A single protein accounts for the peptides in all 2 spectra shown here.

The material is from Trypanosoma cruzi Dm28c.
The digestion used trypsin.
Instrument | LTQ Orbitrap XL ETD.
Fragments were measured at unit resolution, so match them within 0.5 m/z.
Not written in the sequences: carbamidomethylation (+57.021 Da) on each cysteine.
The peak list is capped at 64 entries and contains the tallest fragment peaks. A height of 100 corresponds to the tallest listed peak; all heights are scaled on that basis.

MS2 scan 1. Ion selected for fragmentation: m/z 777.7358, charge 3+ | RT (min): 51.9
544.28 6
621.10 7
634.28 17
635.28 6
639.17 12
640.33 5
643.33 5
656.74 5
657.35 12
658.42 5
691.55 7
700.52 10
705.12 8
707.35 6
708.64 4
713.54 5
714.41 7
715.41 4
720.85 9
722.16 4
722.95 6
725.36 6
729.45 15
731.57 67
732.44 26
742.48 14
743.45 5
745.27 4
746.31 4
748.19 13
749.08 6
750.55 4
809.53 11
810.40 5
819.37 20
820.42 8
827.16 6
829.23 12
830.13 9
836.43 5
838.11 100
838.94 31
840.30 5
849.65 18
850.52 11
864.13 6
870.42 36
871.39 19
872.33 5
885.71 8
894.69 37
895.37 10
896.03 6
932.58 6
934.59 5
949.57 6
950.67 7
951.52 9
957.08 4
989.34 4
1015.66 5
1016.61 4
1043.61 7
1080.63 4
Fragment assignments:
y6 634.28
y8 +NA 819.37
y14²⁺ 731.57
y15²⁺ +R 809.53
y16²⁺ +G 838.11
y17²⁺ +L 894.69
b5 544.28
b6 +L 657.35
b7 +G 714.41
b8 +R 870.42
b13²⁺ 700.52
b16²⁺ +LNA 849.65
y6 13C 635.28
b6 13C 658.42
b7 13C 715.41
y8 13C 820.42
b8 13C 871.39
Best hit: ATEELLGRPPSFTLNASETAAR, almost certain, 99%

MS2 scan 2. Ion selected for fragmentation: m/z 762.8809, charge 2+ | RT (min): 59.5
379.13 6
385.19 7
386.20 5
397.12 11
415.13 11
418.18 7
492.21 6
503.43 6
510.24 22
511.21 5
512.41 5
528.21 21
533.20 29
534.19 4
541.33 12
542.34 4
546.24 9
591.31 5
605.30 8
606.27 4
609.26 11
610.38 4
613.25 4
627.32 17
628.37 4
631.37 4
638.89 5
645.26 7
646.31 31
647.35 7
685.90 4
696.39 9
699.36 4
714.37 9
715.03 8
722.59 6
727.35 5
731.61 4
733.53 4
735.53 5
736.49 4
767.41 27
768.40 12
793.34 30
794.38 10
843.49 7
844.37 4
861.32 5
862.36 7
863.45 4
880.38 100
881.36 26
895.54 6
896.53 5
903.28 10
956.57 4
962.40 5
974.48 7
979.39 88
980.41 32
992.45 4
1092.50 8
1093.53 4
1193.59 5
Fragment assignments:
y3 +NER 418.18
y4 +D 533.20
y5 +L 646.31
y6 +F 793.34
y6²⁺ 397.12
y7 +S 880.38
y8 +V 979.39
y9 +I 1092.50
b5 546.24
b6 +V 645.26
b9 +SFL 992.45
y8-NH3 962.40
b4-H2O 415.13
b5-H2O 528.21
b6-H2O 627.32
b7-H2O 714.37
b8-H2O 861.32
b9-H2O 974.48
y4 13C 534.19
y5 13C 647.35
y6 13C 794.38
y7 13C 881.36
y8 13C 980.41
y9 13C 1093.53
Best hit: ETTTIVSFLDNER, almost certain, 99%

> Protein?
Heat shock protein (TCDM_05266, V5DFF3).

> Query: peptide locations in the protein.
ETTTIVSFLDNER (34-46), ATEELLGRPPSFTLNASETAAR (359-380).

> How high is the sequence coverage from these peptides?
4% of the sequence (35 out of 832 residues).